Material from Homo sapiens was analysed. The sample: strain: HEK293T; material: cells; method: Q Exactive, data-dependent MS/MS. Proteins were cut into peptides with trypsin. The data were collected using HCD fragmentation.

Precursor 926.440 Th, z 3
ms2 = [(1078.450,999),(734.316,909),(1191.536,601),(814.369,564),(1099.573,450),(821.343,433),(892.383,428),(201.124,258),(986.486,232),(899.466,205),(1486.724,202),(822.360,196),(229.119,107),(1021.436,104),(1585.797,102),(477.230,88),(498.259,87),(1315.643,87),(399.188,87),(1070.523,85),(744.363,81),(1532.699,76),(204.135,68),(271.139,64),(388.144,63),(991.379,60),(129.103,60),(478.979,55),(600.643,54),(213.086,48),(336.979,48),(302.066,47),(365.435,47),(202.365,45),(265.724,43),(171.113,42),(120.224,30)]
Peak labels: 204.135 y2+, 477.230 y5+, 734.316 y7+, 821.343 y8+, 892.383 y9+, 1021.436 y10+, 1078.450 y11+, 1191.536 y12+, 229.119 b2+, 986.486 b10+, 1099.573 b11+, 1315.643 b13+, 1486.724 b15+, 1585.797 b16+, 1070.523 b22++, 129.103 y1-H2O+, 399.188 b4-H2O+, 498.259 b5-H2O+, 201.124 a2+, 171.113 int. VA, 271.139 int. NGV, 388.144 int. SENG
Matches:
1. DLSTVADRGALSENGVIGEASPC(+57.02)GSEGK isolated at M+1 | 85%
PTMs: carbamidomethylation on C23; Explained intensity: 78%; Species: Homo sapiens; Order not fixed by the main ion series: D1-L2, S3-A10, S12-E13, N14-G15, G24-E26, G27-K28